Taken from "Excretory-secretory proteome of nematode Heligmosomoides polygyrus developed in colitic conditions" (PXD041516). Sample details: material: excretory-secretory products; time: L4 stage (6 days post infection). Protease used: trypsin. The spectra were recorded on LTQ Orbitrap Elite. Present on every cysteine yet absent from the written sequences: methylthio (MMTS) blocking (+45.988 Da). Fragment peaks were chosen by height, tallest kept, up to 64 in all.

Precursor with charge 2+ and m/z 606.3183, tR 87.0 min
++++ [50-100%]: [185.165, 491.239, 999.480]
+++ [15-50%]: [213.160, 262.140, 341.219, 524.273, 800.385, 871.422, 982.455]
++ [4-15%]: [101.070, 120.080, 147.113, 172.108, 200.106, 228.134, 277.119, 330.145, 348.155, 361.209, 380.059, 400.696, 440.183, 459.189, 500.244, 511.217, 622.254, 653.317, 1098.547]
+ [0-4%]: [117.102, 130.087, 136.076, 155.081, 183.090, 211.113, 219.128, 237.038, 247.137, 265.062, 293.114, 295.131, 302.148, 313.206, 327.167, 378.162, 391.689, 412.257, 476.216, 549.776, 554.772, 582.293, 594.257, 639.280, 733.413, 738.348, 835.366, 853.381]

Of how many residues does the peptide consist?
10 residues in total.

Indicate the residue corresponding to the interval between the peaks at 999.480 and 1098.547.
The two peaks differ by 99.067; this matches valine (V), residue mass 99.068.

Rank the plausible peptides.
LVQAFQ(+0.98)YVDK (confidence 0.99)

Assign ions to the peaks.
185.165 [a2+] | 491.239 [y8-H2O++] | 999.480 [y8+] | 871.422 [y7+] | 213.160 [b2+] | 982.455 [y8-NH3+] | 800.385 [y6+] | 524.273 [y4+] | 262.140 [y2+] | 341.219 [b3+] | 101.070 [imm. Q] | 653.317 [y5+] | 361.209 [y3+] | 120.080 [imm. F] | 228.134 [internal VQ] | 1098.547 [y9+] | 277.119 [internal FQ(+0.98)] | 147.113 [y1+] | 400.696 [y6++] | 500.244 [y8++] | 440.183 [internal FQ(+0.98)Y] | 348.155 [internal AFQ(+0.98)] | 511.217 [internal AFQ(+0.98)Y] | 476.216 [internal QAFQ(+0.98)] | 412.257 [b4+] | 549.776 [y9++] | 391.689 [y6-H2O++] | 130.087 [y1-NH3+] | 136.076 [imm. Y] | 293.114 [internal Q(+0.98)Y]

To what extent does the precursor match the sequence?
Theoretical m/z 606.3190; mass error -1.1 ppm.

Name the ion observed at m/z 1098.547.
At m/z 1098.547 the ion is y9+, which denotes the last 9 residues (VQAFQYVDK), charge 1+.